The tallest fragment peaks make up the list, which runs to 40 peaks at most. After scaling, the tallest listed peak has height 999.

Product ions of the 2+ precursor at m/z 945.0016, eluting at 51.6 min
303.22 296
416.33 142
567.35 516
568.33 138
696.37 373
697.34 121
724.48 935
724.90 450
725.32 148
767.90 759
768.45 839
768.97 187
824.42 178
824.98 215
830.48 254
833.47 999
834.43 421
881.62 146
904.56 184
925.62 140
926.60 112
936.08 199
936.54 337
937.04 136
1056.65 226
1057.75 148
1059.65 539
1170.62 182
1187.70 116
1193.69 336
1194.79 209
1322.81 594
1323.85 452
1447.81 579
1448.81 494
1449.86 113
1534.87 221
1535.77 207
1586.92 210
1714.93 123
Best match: AGLLSPYQILHEC(triox)LKR
Assignment confidence: high
Mods: trioxidation on C13; Chemical formula: C83H137N23O25S; Calculated monoisotopic mass: 1887.9877 Da; Share of listed intensity explained: 78%; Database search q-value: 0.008; Protein: Microprocessor complex subunit DGCR8 (DGCR8, Q8WYQ5); Protein positions: 615-630; Protein's organism: Homo sapiens; Observed mass: 1887.989 Da; Residues the ladder does not order: A1-L3, P6-Y7
Explained peaks:
m/z 303.22: y2
m/z 416.33: y3
m/z 567.35: y4
m/z 568.33: y4 isotope
m/z 696.37: y5
m/z 697.34: y5 isotope
m/z 724.48: y11^2
m/z 767.90: y12^2
m/z 824.42: y13^2
m/z 830.48: b8
m/z 833.47: y6
m/z 834.43: y6 isotope
m/z 925.62: b9-H2O
m/z 936.08: prec-H2O^2
m/z 1056.65: b10
m/z 1057.75: b10 isotope
m/z 1059.65: y8
m/z 1170.62: y9-NH3
m/z 1187.70: y9
m/z 1193.69: b11
m/z 1194.79: b11 isotope
m/z 1322.81: b12
m/z 1323.85: b12 isotope
m/z 1447.81: y11
m/z 1448.81: y11 isotope
m/z 1534.87: y12
m/z 1535.77: y12 isotope
m/z 1586.92: b14
m/z 1714.93: b15

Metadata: Sample from Homo sapiens. The sample: material: DGCR8 protein gel band; genotype: control; extract: in-gel tryptic digest. Digestion of the proteins employed trypsin. The mass spectrometer used was Orbitrap Fusion, with CID as the fragmentation method. MS2 resolution: low (0.5 m/z tolerance).